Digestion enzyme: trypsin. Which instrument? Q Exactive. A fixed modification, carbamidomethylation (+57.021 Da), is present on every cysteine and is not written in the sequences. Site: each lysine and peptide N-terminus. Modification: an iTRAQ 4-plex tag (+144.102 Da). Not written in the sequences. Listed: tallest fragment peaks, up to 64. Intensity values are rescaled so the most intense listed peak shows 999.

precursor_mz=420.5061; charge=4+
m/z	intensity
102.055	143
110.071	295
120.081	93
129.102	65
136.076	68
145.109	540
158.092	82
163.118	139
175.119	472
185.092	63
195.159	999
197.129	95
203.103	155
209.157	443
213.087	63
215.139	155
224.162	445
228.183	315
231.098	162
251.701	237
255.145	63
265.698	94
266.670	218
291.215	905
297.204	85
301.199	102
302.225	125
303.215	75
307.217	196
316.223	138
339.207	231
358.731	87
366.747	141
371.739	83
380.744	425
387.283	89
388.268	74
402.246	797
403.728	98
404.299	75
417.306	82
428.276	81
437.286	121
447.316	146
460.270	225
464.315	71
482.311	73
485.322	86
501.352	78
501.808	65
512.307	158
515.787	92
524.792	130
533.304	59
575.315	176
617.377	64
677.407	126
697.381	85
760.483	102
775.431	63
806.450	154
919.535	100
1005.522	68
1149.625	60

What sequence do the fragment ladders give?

Precursor neutral mass is 1677.995 Da (m/z 420.5061, charge state 4+).

y ions: C-terminus first, starting mass water plus a proton (19.018):
y1 175.119: +156.101 = R
y2 447.316: +272.197 = K(+144.10)
y4 677.407: +230.091 = maybe E + T, or M + V; order not shown
y5 806.450: +129.043 = E
y6 919.535: +113.085 = L/I
y8 1149.625: +230.090 = maybe E + T, or M + V; order not shown
End of the y ladder to MH+: 529.38 = maybe K(+144.10) + L/I, after taking off the terminal +144.10; order not shown

b series, N-terminal end first, starting from the mass of a proton (1.007):
b1 417.306: +416.299 = K(+144.10) with the terminal +144.10
b 760.483: +343.177 = residues not identified by this step

Given the precursor mass, the b ion at 417.306 and the y ion at 1149.625 break bonds that are 113.08 apart: L/I

Result: KL{230.090}LE{230.091}KR, incomplete where a mass is shown. I and L are not distinguished.

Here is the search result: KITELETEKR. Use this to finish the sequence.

230.090 = TE (calculated 230.090)
230.091 = TE (calculated 230.090)
Whole peptide: calculated 1677.999 Da, measured 1677.995.

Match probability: 99%
Peak identities: 175.12 y1, 447.32 y2, 224.16 y2++, 677.41 y4, 339.21 y4++, 806.45 y5, 403.73 y5++, 919.54 y6, 460.27 y6++, 524.79 y7++, 1149.63 y8, 575.32 y8++, 417.31 b1, 209.16 b1++, 265.70 b2++, 316.22 b3++, 760.48 b4, 380.74 b4++, 437.29 b5++, 501.81 b6++, 158.09 y1-NH3, 515.79 y7-H2O++, 307.22 b3-H2O++, 371.74 b4-H2O++, 102.06 imm. E, 145.11 whole tag